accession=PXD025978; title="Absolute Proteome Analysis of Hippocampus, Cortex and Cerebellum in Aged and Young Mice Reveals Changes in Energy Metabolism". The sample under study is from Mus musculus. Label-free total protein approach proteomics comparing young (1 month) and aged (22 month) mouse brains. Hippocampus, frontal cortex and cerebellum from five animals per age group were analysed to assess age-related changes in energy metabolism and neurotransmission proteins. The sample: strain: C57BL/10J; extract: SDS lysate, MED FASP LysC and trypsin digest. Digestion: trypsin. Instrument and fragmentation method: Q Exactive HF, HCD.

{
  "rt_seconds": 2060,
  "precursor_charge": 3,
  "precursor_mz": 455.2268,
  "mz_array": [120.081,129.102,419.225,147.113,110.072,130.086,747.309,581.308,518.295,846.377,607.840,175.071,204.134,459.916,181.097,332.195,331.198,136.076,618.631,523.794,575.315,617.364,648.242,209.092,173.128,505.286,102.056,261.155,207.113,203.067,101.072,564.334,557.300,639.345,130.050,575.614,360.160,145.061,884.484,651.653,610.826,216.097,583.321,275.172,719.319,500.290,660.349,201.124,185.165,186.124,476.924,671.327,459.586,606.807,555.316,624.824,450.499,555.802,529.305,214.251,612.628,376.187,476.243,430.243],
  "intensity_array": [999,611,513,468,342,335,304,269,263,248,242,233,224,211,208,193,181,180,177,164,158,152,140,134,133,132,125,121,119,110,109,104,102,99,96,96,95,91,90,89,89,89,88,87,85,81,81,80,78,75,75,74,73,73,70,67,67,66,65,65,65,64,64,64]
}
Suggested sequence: DSDCRAVVVSGAGK (almost certain)
Chemical formula: C54H94N18O21S | Monoisotopic mass: 1362.6562 Da | Mass error: +1.8 ppm | Intensity explained: 44% | Bond coverage: 11 of 13 | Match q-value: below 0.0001 | From protein: Delta(3,5)-Delta(2,4)-dienoyl-CoA isomerase, mitochondrial (Ech1, O35459) | Position in protein: 98-111 | Protein's organism: Mus musculus | Neutral mass: 1362.659 Da | Order taken from the database: C4-A6
Assigned peaks: y1-H2O+ at 129.102, y5+ at 419.225, y1+ at 147.113, y1-NH3+ at 130.086, b7+ at 747.309, y12++ at 581.308, y6+ at 518.295, b8+ at 846.377, a2+ at 175.071, y2+ at 204.134, y4+ at 332.195, y11++ at 523.794, y7+ at 617.364, b6+ at 648.242, b2+ at 203.067, internal-SGA at 216.097, y3+ at 275.172, a7+ at 719.319, y2-H2O+ at 186.124, y13++ at 624.824